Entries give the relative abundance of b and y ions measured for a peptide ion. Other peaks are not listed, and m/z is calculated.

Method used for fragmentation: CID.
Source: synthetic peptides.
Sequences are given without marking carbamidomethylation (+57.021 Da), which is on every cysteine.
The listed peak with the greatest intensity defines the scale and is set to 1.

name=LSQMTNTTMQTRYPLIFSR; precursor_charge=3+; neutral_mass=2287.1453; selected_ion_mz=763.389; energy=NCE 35
m/z (Th) | Abund | Annotation
:-: | :-: | :-:
262.151 | 0.02 | y2
318.197 | 0.03 | y5++
329.182 | 0.07 | b3
409.219 | 0.02 | y3
448.255 | 0.05 | y7++
460.222 | 0.08 | b4
522.303 | 0.09 | y4
526.306 | 0.14 | y8++
561.270 | 0.13 | b5
576.830 | 0.16 | y9++
635.388 | 0.09 | y5
640.859 | 0.21 | y10++
675.313 | 0.17 | b6
706.379 | 0.51 | y11++
732.440 | 0.52 | y6
756.903 | 0.18 | y12++
776.361 | 0.10 | b7
807.427 | 0.27 | y13++
827.390 | 0.06 | b14++
864.448 | 0.41 | y14++
883.932 | 0.13 | b15++
895.504 | 0.08 | y7
914.972 | 0.97 | y15++
980.493 | 1.00 | y16++
1014.008 | 0.13 | b17++
1044.522 | 0.35 | y17++
1051.605 | 0.12 | y8
1057.524 | 0.11 | b18++
1088.038 | 0.15 | y18++
1136.507 | 0.04 | b10
1152.652 | 0.05 | y9
1280.711 | 0.04 | y10
1411.751 | 0.01 | y11
1512.799 | 0.01 | y12
1879.940 | 0.01 | b16

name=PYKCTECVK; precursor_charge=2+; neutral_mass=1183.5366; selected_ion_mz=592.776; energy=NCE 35
m/z (Th) | Abund | Annotation
:-: | :-: | :-:
246.181 | 0.05 | y2
261.123 | 0.23 | b2
268.131 | 0.01 | y4++
275.128 | 0.03 | b4++
325.652 | 0.03 | b5++
389.218 | 0.15 | b3
390.173 | 0.06 | b6++
398.670 | 0.03 | y6++
406.212 | 0.29 | y3
462.717 | 0.54 | y7++
535.254 | 0.21 | y4
544.249 | 0.73 | y8++
549.249 | 0.38 | b4
636.302 | 0.18 | y5
650.297 | 0.12 | b5
779.339 | 0.22 | b6
796.333 | 1.00 | y6
924.428 | 0.68 | y7
939.370 | 0.16 | b7
1038.438 | 0.32 | b8
1087.491 | 0.10 | y8

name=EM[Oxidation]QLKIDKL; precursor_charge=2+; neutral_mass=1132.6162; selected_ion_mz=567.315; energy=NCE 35
m/z (Th) | Abund | Annotation
:-: | :-: | :-:
260.197 | 0.42 | y2
277.085 | 0.12 | b2
365.247 | 0.02 | y6++
375.224 | 0.27 | y3
405.144 | 0.08 | b3
429.276 | 0.06 | y7++
437.721 | 0.07 | b7++
488.308 | 0.38 | y4
501.768 | 1.00 | b8++
502.794 | 0.40 | y8++
518.228 | 0.26 | b4
616.403 | 0.38 | y5
646.323 | 0.04 | b5
729.487 | 0.19 | y6
759.407 | 0.19 | b6
857.545 | 0.46 | y7
874.434 | 0.53 | b7
1002.529 | 0.04 | b8
1004.581 | 0.01 | y8

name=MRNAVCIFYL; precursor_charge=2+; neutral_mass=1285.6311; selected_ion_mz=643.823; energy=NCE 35
m/z (Th) | Abund | Annotation
:-: | :-: | :-:
288.149 | 0.02 | b2
295.165 | 0.45 | y2
402.192 | 0.02 | b3
423.210 | 0.02 | b7++
442.234 | 0.18 | y3
473.229 | 0.04 | b4
496.744 | 0.19 | b8++
555.318 | 0.15 | y4
572.297 | 0.40 | b5
578.276 | 1.00 | b9++
578.303 | 1.00 | y9++
715.348 | 0.23 | y5
732.328 | 0.12 | b6
814.417 | 0.02 | y6
845.412 | 0.55 | b7
885.454 | 0.01 | y7
992.480 | 0.81 | b8
999.497 | 0.04 | y8
1155.544 | 0.05 | b9
1155.598 | 0.05 | y9

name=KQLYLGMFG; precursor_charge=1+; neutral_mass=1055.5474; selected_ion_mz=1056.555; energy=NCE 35
m/z (Th) | Abund | Annotation
:-: | :-: | :-:
354.148 | 0.01 | y3
370.245 | 0.04 | b3
411.170 | 0.01 | y4
524.254 | 0.03 | y5
533.308 | 0.12 | b4
646.392 | 0.27 | b5
687.317 | 0.05 | y6
703.414 | 0.11 | b6
800.401 | 0.05 | y7
834.454 | 0.66 | b7
928.460 | 0.05 | y8
981.523 | 1.00 | b8

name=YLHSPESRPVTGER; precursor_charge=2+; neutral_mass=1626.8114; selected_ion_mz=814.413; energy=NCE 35
m/z (Th) | Abund | Annotation
:-: | :-: | :-:
277.155 | 0.01 | b2
304.162 | 0.04 | y2
361.183 | 0.03 | y3
414.214 | 0.43 | b3
451.246 | 0.10 | y8++
462.231 | 0.05 | y4
501.246 | 0.38 | b4
515.767 | 0.03 | y9++
534.267 | 0.01 | b9++
561.299 | 0.01 | y5
564.294 | 0.19 | y10++
598.298 | 0.11 | b5
607.810 | 0.32 | y11++
634.325 | 0.02 | b11++
658.352 | 1.00 | y6
662.836 | 0.03 | b12++
676.339 | 0.46 | y12++
727.341 | 0.61 | b6
727.357 | 0.61 | b13++
732.881 | 0.08 | y13++
814.373 | 0.01 | b7
814.453 | 0.01 | y7
901.485 | 0.65 | y8
970.474 | 0.46 | b8
1030.528 | 0.01 | y9
1067.527 | 0.47 | b9
1127.580 | 0.29 | y10
1166.595 | 0.07 | b10
1214.612 | 0.09 | y11
1267.643 | 0.02 | b11
1324.664 | 0.03 | b12
1351.671 | 0.02 | y12
1453.707 | 0.56 | b13

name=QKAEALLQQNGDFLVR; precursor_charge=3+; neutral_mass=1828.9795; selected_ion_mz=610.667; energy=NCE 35
m/z (Th) | Abund | Annotation
:-: | :-: | :-:
175.119 | 0.06 | y1
194.139 | 0.01 | y3++
229.124 | 0.04 | b4++
257.161 | 0.05 | b2
264.642 | 0.01 | b5++
274.187 | 0.23 | y2
321.184 | 0.02 | b6++
325.187 | 0.04 | y5++
328.198 | 0.02 | b3
377.727 | 0.10 | b7++
387.271 | 0.19 | y3
410.719 | 0.08 | y7++
441.756 | 0.44 | b8++
457.241 | 0.13 | b4
474.749 | 0.34 | y8++
505.785 | 0.34 | b9++
528.278 | 0.15 | b5
534.340 | 0.28 | y4
538.778 | 0.75 | y9++
562.807 | 0.53 | b10++
591.317 | 0.31 | b11++
595.320 | 0.57 | y10++
641.362 | 0.31 | b6
648.831 | 0.15 | b12++
649.367 | 0.26 | y5
651.862 | 0.15 | y11++
687.380 | 0.19 | y12++
706.388 | 0.79 | y6
722.365 | 0.13 | b13++
754.446 | 0.45 | b7
778.907 | 0.16 | b14++
787.420 | 0.19 | y14++
820.431 | 1.00 | y7
828.441 | 0.27 | b15++
851.468 | 0.09 | y15++
882.504 | 0.19 | b8
948.490 | 0.57 | y8
1010.563 | 0.06 | b9
1076.548 | 0.14 | y9
1124.606 | 0.01 | b10
1181.627 | 0.01 | b11
1189.632 | 0.01 | y10
1302.716 | 0.01 | y11

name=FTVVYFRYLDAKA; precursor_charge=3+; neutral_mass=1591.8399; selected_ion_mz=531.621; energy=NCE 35
m/z (Th) | Abund | Annotation
:-: | :-: | :-:
218.150 | 0.01 | y2
249.123 | 0.16 | b2
259.153 | 0.01 | y5++
289.187 | 0.15 | y3
348.192 | 0.03 | b3
404.214 | 0.02 | y4
447.260 | 0.06 | b4
457.250 | 0.07 | b7++
492.269 | 0.11 | y8++
517.298 | 0.02 | y5
538.782 | 0.01 | b8++
573.801 | 0.23 | y9++
595.324 | 0.02 | b9++
610.324 | 0.01 | b5
623.335 | 0.42 | y10++
652.837 | 0.12 | b10++
672.869 | 1.00 | y11++
680.361 | 0.03 | y6
688.356 | 0.01 | b11++
723.393 | 0.28 | y12++
752.403 | 0.01 | b12++
757.392 | 0.01 | b6
836.462 | 0.01 | y7
913.493 | 0.01 | b7
1076.556 | 0.01 | b8
1146.594 | 0.01 | y9
1189.641 | 0.01 | b9
1304.667 | 0.01 | b10
1375.704 | 0.01 | b11

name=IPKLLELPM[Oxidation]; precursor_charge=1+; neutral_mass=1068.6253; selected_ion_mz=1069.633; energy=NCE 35
m/z (Th) | Abund | Annotation
:-: | :-: | :-:
339.239 | 0.02 | b3
376.190 | 0.01 | y3
452.323 | 0.07 | b4
505.233 | 0.01 | y4
565.407 | 0.09 | b5
618.317 | 0.01 | y5
694.450 | 0.25 | b6
731.401 | 0.02 | y6
807.534 | 1.00 | b7
859.496 | 0.06 | y7
904.587 | 0.04 | b8
956.549 | 0.01 | y8